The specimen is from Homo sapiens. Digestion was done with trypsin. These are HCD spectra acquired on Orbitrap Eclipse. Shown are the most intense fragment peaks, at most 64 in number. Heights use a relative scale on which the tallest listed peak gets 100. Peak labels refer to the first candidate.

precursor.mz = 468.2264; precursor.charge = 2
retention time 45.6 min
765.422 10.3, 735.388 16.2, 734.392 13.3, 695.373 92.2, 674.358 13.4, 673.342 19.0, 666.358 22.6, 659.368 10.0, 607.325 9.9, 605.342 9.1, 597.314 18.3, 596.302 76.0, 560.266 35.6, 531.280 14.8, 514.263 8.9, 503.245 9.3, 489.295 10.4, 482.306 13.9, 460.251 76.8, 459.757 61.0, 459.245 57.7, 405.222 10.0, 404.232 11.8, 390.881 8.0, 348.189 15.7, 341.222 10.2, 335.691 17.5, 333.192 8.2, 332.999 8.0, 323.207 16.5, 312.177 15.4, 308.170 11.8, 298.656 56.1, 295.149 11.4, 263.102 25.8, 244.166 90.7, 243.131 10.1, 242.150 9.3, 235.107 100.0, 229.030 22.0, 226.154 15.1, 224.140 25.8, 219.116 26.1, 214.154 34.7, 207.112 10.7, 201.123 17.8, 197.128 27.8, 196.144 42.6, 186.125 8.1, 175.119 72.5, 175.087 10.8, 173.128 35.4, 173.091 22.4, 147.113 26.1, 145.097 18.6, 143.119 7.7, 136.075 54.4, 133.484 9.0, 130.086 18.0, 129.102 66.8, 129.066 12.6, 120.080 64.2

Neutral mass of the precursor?
From (m/z − 1.00728) × 2 we get 934.438 Da.

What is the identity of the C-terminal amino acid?
The residue is lysine (K).

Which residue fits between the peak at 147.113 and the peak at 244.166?
The spacing comes out at 97.053. That corresponds to proline (P), residue mass 97.053.

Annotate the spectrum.
y1 +K 147.113, y2 +P 244.166, y5 +SGD 503.245, y6 +G 560.266, b2 +DF 263.102, y1-H2O 129.102, y1-NH3 130.086, y2-H2O 226.154, a2 235.107, a3 348.189, F immonium 120.080

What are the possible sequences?
DFLGSGDPK - 0.99

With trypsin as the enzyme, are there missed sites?
The peptide contains none.

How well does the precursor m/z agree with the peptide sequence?
m/z (calc) = 468.2271; error = -1.5 ppm.

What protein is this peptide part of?
Intraflagellar transport protein 122 homolog (IFT122, Q9HBG6), residues 737 to 745.